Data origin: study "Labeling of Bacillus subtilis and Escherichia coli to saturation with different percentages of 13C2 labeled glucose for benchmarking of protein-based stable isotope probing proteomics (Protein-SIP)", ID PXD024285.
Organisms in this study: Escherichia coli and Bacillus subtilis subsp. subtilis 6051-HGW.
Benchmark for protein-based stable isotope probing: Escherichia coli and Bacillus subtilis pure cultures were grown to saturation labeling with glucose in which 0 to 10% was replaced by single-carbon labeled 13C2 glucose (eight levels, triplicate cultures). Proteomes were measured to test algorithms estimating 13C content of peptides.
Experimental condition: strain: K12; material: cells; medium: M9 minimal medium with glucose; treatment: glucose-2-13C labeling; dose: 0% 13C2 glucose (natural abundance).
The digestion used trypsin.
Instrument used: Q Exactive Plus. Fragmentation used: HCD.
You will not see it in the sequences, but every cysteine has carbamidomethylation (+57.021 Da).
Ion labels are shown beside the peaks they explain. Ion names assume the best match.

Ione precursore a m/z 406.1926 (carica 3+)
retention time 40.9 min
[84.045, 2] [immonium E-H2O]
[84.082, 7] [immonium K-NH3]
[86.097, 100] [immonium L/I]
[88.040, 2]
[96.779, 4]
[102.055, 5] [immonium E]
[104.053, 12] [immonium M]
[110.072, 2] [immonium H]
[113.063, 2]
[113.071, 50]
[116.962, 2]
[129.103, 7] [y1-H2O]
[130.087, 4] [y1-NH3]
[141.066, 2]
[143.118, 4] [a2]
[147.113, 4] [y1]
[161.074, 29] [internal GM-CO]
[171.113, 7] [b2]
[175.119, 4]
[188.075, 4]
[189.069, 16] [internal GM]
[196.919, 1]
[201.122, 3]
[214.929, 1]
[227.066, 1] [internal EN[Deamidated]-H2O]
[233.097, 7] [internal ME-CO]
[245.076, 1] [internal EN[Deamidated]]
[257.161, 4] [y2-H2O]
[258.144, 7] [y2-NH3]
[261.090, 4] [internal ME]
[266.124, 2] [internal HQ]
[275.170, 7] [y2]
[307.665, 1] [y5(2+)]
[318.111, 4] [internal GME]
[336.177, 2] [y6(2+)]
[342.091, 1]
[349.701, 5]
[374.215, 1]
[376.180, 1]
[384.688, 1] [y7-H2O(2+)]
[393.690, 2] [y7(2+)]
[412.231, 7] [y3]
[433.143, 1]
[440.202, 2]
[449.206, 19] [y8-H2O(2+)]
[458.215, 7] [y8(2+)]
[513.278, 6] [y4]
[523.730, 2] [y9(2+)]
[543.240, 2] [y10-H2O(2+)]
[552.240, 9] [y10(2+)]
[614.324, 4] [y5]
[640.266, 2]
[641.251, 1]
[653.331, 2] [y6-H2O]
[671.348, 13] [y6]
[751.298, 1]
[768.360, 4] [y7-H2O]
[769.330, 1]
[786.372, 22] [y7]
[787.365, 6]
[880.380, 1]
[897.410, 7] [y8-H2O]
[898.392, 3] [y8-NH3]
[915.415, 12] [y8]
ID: IGMEN[Deamidated]GTTHQK
Estimated confidence: 0.99
Alternative assignments: n/a
PTMs: deamidation on N5; Chemical formula: C49H81N15O19S; Calculated monoisotopic mass: 1215.5554 Da; Mass error: +0.5 ppm; Cleavages seen: 10 of 10; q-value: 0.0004; Protein's organism: Escherichia coli; Measured neutral mass: 1215.556 Da; Order not shown by the fragments: none